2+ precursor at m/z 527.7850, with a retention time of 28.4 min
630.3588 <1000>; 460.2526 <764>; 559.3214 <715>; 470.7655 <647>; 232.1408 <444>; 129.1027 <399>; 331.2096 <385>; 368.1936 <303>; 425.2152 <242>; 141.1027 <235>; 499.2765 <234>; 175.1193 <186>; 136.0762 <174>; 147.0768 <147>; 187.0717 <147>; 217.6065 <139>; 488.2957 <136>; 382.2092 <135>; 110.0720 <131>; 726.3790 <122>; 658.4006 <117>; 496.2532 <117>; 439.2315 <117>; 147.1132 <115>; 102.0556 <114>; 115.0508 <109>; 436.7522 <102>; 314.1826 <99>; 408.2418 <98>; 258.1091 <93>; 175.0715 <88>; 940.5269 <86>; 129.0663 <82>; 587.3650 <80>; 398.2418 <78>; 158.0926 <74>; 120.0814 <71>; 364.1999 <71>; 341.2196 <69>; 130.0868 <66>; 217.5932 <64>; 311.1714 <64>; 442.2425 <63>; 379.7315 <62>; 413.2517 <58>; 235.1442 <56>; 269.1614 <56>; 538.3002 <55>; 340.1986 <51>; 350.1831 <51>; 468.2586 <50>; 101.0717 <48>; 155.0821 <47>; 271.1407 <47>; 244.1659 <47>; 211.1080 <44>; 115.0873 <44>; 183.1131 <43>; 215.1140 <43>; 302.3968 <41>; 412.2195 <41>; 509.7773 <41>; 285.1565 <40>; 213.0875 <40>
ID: [Gln->pyro-Glu]-QAK[GG]AVEVGR
Assignment confidence: 99%
Competing matches: none in contention
PTMs: cyclisation to pyroglutamate on the N-terminus and a diglycine remnant of ubiquitin on K3 | Elemental formula: C44H75N15O15 | Monoisotopic mass: 1053.5567 Da | Error: -1.2 ppm | Bonds covered: 7 of 8 | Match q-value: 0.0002 | Protein match: U3 small nucleolar RNA-associated protein 6 homolog (UTP6, Q9NYH9) | Taxon: Homo sapiens | Precursor neutral mass: 1053.555 Da | Residues the ladder does not order: Q1-A2
Identified fragments: 175.1193: y1, 232.1408: y2, 331.2096: y3, 460.2526: y4, 559.3214: y5, 630.3588: y6, 436.7522: y7^2, 425.2152: b3, 496.2532: b4, 412.2195: b7^2, 158.0926: y1-17, 215.1140: y2-17, 314.1826: y3-17, 442.2425: y4-18, 155.0821: a2, 468.2586: a4, 413.2517: internal K[GG]AV, 101.0717: imm. Q, 102.0556: imm. E

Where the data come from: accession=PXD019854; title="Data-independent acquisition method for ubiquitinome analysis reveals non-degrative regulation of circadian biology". The sample was sourced from Homo sapiens. Sample details: strain: U2OS; material: cells; treatment: MG132 (proteasome inhibitor); dose: 10 µM; time: 4 h; medium: DMEM with 10% fetal bovine serum; extract: diGly (K-ε-GG) antibody enrichment; fraction: pool P1. Enzyme used for proteolysis: trypsin. The instrument was Q Exactive, and the fragmentation method was HCD.